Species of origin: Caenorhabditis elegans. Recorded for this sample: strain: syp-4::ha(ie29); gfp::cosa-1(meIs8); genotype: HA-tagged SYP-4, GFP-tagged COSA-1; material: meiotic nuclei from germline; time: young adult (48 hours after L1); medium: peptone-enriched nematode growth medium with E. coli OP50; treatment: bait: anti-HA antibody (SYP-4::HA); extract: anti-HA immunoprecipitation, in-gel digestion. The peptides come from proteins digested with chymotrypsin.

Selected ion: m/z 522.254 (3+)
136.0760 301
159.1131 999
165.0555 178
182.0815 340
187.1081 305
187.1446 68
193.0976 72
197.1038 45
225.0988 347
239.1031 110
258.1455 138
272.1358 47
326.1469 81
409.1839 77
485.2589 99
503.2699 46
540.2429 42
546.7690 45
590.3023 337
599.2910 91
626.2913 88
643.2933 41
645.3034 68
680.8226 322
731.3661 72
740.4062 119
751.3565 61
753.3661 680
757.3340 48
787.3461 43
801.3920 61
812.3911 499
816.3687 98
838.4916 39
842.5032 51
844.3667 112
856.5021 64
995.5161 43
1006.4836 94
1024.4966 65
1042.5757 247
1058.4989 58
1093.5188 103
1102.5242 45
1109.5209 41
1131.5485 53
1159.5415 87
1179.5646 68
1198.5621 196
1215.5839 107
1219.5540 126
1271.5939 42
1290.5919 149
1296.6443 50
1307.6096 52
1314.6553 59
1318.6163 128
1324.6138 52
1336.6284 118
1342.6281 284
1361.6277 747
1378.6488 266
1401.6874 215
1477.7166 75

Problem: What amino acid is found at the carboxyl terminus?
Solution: The residue is tyrosine (Y).

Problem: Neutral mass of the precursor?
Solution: M = (m/z − 1.00728) × 3 = 1563.740 Da.

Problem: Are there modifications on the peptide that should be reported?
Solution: Nope.

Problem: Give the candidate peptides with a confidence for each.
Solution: SVAAPDRDGRRDSY (0.99)

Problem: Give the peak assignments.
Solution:
m/z 136.08: immonium Y
m/z 159.11: a2
m/z 182.08: y1
m/z 187.11: b2
m/z 258.15: b3
m/z 272.14: internal DR
m/z 485.26: internal RDGR
m/z 540.24: y4
m/z 645.30: y11-H2O++
m/z 680.82: y12-H2O++
m/z 753.37: y6
m/z 812.39: b8
m/z 1006.48: y8-H2O
m/z 1024.50: y8
m/z 1219.55: y10-NH3
m/z 1290.59: y11-NH3
m/z 1296.64: b12
m/z 1307.61: y11
m/z 1361.63: y12-NH3
m/z 1378.65: y12
m/z 1477.72: y13